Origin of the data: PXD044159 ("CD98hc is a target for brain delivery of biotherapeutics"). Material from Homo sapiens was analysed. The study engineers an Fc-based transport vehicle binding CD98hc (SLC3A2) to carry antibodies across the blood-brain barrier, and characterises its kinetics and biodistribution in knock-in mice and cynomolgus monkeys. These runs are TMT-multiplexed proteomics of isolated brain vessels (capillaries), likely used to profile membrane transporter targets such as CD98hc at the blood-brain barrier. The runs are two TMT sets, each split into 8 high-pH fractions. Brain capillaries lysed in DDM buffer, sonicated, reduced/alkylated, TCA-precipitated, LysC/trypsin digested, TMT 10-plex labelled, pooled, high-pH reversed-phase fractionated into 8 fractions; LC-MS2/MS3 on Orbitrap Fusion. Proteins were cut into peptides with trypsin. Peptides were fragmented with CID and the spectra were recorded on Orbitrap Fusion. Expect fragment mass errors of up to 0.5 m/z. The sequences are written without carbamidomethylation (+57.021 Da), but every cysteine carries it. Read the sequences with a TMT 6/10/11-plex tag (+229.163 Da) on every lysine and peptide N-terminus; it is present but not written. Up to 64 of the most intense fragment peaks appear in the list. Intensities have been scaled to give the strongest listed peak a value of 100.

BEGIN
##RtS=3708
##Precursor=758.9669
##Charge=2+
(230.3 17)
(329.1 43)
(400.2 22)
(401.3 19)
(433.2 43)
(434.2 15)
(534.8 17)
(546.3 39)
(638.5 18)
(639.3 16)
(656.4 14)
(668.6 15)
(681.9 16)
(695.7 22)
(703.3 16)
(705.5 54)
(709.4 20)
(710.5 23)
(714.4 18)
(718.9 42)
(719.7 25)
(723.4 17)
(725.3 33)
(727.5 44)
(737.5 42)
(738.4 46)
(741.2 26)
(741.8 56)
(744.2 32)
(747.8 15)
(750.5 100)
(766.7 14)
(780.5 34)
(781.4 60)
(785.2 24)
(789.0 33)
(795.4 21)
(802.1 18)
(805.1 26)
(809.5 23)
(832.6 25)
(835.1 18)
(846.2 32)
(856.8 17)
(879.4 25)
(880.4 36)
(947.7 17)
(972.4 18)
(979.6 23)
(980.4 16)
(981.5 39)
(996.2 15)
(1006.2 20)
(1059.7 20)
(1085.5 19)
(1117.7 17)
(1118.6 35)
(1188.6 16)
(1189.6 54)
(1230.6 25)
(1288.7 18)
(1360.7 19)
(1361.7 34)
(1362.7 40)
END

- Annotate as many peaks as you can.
  433.2: y(2), 546.3: y(3), 709.4: y(4), 780.5: y(5), 879.4: y(6), 1117.7: y(8), 1188.6: y(9), 329.1: b(1), 400.2: b(2), 737.5: b(5), 434.2: y(2) isotope

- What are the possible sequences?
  {"VAHTVAYLGK": 0.99}

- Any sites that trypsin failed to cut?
  Zero.